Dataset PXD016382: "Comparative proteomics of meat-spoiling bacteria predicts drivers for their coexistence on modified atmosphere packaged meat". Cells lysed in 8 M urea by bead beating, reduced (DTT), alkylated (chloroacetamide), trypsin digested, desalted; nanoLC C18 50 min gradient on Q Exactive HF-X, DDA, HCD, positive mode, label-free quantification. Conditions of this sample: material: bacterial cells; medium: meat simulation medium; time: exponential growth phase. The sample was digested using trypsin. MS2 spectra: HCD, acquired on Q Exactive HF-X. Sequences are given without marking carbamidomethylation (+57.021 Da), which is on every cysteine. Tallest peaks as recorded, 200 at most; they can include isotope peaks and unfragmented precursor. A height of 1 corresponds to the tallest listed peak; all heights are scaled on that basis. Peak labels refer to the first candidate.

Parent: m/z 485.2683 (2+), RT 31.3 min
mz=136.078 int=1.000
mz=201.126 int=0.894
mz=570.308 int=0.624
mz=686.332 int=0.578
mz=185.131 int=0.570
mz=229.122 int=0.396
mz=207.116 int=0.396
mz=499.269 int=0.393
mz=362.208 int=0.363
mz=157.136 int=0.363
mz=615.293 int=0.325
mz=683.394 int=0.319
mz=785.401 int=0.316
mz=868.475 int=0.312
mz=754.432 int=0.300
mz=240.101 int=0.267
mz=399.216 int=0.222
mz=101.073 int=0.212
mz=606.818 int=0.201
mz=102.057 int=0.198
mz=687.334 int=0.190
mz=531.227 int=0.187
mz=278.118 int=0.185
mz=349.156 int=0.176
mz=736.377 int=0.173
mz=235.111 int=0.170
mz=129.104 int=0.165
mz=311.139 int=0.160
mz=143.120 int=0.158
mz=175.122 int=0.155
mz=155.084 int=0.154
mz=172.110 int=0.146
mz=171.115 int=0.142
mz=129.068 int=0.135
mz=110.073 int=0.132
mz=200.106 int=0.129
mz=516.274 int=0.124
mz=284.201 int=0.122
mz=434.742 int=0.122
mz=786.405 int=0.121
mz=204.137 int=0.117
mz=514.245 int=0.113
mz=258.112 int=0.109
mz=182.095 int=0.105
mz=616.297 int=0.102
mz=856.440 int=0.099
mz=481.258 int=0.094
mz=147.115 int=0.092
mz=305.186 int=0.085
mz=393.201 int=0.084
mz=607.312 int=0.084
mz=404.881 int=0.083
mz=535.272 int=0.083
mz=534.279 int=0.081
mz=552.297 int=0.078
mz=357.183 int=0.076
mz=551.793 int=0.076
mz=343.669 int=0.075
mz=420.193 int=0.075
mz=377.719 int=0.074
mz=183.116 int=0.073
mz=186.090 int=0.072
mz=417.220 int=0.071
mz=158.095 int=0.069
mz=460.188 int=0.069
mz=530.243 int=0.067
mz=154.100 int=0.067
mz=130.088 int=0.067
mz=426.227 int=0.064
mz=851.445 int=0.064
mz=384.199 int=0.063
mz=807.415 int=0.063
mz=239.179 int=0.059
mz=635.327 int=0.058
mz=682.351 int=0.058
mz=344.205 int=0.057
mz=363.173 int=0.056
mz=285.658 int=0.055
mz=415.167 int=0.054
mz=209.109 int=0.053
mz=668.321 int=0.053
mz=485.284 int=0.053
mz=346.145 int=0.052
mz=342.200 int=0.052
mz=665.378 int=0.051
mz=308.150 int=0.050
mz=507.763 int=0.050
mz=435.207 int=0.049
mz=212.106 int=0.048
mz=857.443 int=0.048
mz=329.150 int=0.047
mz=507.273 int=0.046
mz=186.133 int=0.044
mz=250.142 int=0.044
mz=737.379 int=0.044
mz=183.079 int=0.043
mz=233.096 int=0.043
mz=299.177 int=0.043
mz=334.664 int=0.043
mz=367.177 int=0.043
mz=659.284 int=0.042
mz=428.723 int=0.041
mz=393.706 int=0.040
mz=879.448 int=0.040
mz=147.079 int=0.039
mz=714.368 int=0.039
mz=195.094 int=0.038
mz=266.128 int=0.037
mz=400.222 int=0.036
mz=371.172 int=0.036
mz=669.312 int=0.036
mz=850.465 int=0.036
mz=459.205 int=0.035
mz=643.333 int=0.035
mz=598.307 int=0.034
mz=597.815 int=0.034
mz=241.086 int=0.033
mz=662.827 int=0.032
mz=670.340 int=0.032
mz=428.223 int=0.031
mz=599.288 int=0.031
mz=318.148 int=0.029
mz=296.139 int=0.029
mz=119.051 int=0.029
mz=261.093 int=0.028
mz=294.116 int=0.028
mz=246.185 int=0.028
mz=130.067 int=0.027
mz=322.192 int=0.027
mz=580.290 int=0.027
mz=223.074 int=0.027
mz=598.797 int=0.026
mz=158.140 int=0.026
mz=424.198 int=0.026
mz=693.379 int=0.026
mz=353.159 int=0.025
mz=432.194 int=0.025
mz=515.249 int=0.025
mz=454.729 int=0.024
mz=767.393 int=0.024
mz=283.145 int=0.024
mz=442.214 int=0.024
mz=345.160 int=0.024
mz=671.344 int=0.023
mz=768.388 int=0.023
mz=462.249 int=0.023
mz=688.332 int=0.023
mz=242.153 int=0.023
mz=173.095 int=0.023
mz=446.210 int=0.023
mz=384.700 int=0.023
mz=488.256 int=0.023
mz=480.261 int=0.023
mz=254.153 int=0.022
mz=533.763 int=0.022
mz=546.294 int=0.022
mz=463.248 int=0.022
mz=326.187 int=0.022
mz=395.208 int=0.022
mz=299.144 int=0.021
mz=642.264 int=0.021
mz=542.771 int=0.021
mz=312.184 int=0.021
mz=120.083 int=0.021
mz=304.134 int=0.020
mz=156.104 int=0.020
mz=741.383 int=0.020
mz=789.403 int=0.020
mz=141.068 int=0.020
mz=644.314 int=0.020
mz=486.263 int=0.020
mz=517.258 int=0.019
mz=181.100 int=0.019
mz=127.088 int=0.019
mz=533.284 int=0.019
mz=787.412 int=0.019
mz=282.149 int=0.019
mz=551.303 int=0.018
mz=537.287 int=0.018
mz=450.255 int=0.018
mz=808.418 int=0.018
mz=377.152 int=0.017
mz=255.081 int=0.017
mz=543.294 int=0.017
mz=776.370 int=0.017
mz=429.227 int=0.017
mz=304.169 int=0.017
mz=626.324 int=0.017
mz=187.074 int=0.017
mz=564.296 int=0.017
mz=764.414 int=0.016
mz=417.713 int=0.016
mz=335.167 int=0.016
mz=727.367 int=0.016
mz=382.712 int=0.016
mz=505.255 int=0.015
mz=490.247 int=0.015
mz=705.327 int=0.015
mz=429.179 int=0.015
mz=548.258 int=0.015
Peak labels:
* 175.122 = y1
* 312.184 = y2
* 399.216 = y3
* 514.245 = y4
* 615.293 = y5
* 308.150 = y5^2+
* 686.332 = y6
* 343.669 = y6^2+
* 785.401 = y7
* 393.201 = y7^2+
* 856.440 = y8
* 428.723 = y8^2+
* 185.131 = b2
* 284.201 = b3
* 158.095 = y1-NH3
* 299.144 = y5-H2O^2+
* 668.321 = y6-H2O
* 669.312 = y6-NH3
* 334.664 = y6-H2O^2+
* 767.393 = y7-H2O
* 384.199 = y7-H2O^2+
* 157.136 = a2
* 242.153 = internal AVA
* 110.073 = imm H
* 158.140 = a2 iso1
* 186.133 = b2 iso1
* 335.167 = y6-H2O^2+ iso1
* 384.700 = y7-H2O^2+ iso1
* 393.706 = y7^2+ iso1
* 400.222 = y3 iso1
* 429.227 = y8^2+ iso1
* 515.249 = y4 iso1
* 616.297 = y5 iso1
* 687.334 = y6 iso1
* 688.332 = y6 iso2
* 786.405 = y7 iso1
* 787.412 = y7 iso2
* 857.443 = y8 iso1
Candidate: LAVATDSHR [very high, 99%]
Modified residues: none
Monoisotopic mass: 968.5039 Da
Precursor mass error: +18.7 ppm
Matched intensity: 24%
Cleavages seen: 8 of 8
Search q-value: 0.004
Cleavage: one end was not made by the enzyme
Residues the ladder does not order: none